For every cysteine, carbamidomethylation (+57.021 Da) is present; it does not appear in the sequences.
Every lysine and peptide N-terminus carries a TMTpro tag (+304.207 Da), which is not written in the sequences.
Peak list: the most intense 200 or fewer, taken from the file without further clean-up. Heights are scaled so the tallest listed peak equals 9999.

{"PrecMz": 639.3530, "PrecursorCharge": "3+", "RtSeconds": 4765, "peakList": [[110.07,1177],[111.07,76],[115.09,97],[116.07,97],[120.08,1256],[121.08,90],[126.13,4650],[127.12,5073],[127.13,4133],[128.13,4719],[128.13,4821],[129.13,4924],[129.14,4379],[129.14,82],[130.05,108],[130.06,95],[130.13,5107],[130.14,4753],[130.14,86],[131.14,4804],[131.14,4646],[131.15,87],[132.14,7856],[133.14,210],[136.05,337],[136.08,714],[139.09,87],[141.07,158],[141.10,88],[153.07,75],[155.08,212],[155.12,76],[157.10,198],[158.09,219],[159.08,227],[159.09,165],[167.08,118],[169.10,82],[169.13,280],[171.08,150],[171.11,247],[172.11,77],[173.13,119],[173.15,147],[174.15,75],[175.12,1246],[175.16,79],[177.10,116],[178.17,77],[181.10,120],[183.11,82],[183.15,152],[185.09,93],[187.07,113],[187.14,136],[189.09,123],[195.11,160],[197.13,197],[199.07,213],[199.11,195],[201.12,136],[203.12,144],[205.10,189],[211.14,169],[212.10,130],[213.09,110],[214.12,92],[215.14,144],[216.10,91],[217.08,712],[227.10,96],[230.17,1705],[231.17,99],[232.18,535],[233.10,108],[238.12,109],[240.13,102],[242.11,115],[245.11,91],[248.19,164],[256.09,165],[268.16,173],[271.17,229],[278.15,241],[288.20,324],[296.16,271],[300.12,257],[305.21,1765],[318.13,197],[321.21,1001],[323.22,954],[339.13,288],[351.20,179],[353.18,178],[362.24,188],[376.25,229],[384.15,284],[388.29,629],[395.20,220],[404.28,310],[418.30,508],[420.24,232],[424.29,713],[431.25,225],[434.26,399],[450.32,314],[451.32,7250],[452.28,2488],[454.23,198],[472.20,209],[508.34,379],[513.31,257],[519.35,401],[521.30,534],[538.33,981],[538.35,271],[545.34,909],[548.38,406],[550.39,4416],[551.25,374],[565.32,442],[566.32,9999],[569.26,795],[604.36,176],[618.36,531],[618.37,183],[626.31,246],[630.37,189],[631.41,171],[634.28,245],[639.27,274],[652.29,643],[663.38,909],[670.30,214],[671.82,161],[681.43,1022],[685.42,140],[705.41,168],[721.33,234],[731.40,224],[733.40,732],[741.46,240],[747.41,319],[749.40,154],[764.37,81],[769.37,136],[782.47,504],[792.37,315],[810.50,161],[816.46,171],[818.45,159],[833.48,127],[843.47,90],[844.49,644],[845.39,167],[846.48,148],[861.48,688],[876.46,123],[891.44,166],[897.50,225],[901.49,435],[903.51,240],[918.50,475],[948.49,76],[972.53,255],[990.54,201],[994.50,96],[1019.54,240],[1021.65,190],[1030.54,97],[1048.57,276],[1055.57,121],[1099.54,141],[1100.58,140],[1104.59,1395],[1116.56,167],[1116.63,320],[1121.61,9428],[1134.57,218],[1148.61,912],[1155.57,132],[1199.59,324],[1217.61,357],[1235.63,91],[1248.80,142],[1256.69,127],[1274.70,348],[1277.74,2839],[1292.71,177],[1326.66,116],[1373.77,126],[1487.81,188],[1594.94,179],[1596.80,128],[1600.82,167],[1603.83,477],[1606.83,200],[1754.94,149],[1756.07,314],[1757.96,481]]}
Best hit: FNPPTGTDTMVK - near certain, 99%
Elemental formula: C73[13C]14H140N16[15N]4O25S
Calculated monoisotopic mass: 1915.0370 Da
Backbone bonds with an ion: 10 of 11
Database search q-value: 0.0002
Organism: Mus musculus
Residues the ladder does not order: P4-T5
Ion assignments: imm(F) 120.08, imm(F) 13C 121.08, reporter ion 126.13, reporter ion 127.12, reporter ion 127.13, reporter ion 128.13, reporter ion 128.13, reporter ion 129.13, reporter ion 129.14, reporter ion 129.14, reporter ion 130.13, reporter ion 130.14, reporter ion 130.14, reporter ion 131.14, reporter ion 131.14, reporter ion 131.15, reporter ion 132.14, reporter ion 133.14, internal TG-H2O 141.07, internal TG 159.08, internal PT-CO 171.11, internal PT-H2O 181.10, internal TD-CO 189.09, internal PP 195.11, internal TD-H2O 199.07, internal PT 199.11, internal TM-CO 205.10, internal NP 212.10, internal TD 217.08, internal TM 233.10, internal PPT-H2O 278.15, internal PPT 296.16, internal TDT-H2O 300.12, tag ion 305.21, internal TDT 318.13, internal PPTG 353.18, a1+ 424.29, y1+ 451.32, b1+ 452.28, internal PPTGT 454.23, internal PTGTD 472.20, a2+ 538.33, y2+ 550.39, b2+ 566.32, internal PPTGTD 569.26, b3+ 663.38, y3+ 681.43, y4+ 782.47, a5+ 833.48, b5-H2O+ 843.47, b5+ 861.48, y5+ 897.50, b6+ 918.50, b7+ 1019.54, y7+ 1055.57, b8-H2O+ 1116.56, b8+ 1134.57, b9-H2O+ 1217.61

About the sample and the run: Species of origin: Mus musculus. Sample conditions: material: chondrocytes; extract: total protein (unenriched); fraction: 10. Enzyme used for proteolysis: trypsin. Mass spectrometer used: Orbitrap Fusion Lumos.